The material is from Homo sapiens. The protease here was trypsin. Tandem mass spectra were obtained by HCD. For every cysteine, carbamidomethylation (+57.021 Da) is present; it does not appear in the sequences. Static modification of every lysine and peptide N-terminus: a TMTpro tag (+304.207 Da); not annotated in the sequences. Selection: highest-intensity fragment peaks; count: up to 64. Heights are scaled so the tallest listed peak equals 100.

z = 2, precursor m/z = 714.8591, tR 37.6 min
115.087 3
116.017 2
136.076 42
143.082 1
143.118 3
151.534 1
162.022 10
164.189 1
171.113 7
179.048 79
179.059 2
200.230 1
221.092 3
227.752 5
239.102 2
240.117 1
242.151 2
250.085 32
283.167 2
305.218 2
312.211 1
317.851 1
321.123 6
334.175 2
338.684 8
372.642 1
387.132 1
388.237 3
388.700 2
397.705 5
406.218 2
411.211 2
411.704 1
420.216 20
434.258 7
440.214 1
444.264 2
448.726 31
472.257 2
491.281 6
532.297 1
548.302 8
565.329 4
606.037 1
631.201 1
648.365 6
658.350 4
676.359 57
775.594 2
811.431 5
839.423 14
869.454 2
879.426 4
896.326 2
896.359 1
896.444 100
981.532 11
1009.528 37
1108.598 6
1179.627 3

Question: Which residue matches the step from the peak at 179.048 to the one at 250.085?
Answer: Between the peaks lies a gap of 71.037, matching alanine (A), for which the residue mass is 71.037.

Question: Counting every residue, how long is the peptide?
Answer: 11 residues in total.

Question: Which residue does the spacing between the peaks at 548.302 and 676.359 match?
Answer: Peak-to-peak difference 128.057; matches glutamine (Q), residue mass 128.059.

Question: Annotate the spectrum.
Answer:
896.444 b6
179.048 y1
676.359 b4
136.076 imm Y
1009.528 b7
250.085 y2
839.423 b5
981.532 a7
548.302 b3
434.258 b1
171.113 int(GL)
321.123 y3
491.281 b2
1108.598 b8
648.365 a4
811.431 a5
658.350 b4-H2O
879.426 b6-NH3
143.118 int(GL-CO)
115.087 int(AA-CO)
221.092 int(YG)
1179.627 b9
334.175 int(YGL)
242.151 int(VAA)
143.082 int(AA)

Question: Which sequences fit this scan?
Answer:
1. EGGQYGLVAAC | 0.99

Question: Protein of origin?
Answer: Trifunctional enzyme subunit beta, mitochondrial (HADHB, P55084), residues 448 to 458.

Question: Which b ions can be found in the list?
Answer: b1, b2, b3, b4, b5, b6, b7, b8 and b9.

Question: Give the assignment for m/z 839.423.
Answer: The peak at m/z 839.423 belongs to b5, i.e. the first 5 residues (EGGQY), charge 1+.